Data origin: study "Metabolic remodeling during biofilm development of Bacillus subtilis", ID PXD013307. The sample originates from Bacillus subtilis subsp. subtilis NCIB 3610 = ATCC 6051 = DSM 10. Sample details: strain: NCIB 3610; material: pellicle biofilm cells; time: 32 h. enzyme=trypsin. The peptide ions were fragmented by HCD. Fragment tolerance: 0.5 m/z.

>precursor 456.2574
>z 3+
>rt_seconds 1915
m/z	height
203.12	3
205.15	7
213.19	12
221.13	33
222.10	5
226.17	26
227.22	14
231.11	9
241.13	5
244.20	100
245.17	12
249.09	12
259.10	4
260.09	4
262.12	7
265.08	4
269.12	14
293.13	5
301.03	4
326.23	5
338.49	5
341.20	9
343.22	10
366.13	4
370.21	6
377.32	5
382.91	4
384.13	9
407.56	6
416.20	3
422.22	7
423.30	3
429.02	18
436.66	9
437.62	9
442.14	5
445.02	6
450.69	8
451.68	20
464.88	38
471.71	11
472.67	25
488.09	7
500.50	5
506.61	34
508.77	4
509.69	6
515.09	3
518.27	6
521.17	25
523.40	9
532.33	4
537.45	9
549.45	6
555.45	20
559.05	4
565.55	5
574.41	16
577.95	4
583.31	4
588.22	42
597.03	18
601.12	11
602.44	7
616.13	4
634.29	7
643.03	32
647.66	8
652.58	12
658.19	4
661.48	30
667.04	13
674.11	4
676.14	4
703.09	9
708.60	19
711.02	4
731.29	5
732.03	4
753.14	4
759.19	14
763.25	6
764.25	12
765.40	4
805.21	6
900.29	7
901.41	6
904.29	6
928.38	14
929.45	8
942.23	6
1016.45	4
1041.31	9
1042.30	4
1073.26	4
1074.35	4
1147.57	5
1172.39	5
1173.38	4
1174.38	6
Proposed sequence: VLLIPKDPNDDK [99%]
Modifications: none; Chemical formula: C61H103N15O20; Explained intensity: 28%; Backbone bonds with an ion: 8 of 11; From protein: Peptide chain release factor 1 (prfA, P45872)
Matched peaks: y_2 = 262.12, y_5 = 588.22, y_6 = 703.09, y_7++ = 416.20, y_8 = 928.38, y_8++ = 464.88, y_9 = 1041.31, y_9++ = 521.17, y_10++ = 577.95, y_11++ = 634.29, b_2 = 213.19, b_3 = 326.23, y_2-H2O = 244.20, y_6-H2O++ = 343.22, y_8 M+1 = 929.45, y_9 M+1 = 1042.30